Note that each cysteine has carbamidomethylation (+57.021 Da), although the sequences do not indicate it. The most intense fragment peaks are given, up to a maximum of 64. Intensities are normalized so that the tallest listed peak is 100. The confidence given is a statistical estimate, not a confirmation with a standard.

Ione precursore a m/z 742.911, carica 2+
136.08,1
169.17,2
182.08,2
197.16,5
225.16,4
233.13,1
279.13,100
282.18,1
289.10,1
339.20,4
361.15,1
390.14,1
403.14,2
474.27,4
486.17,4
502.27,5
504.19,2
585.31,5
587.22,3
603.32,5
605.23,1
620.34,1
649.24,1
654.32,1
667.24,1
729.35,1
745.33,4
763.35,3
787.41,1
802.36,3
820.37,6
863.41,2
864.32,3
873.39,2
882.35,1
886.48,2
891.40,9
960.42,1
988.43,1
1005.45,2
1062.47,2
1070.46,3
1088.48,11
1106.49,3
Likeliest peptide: VATLDVVMEPALAR
Confidence in the match: 60%
Ion assignments: y7 = 787.41, y8 = 886.48

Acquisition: Proteins were subjected to digestion with trypsin. Where isotope peaks gave a fragment's charge, it was converted to its singly charged m/z.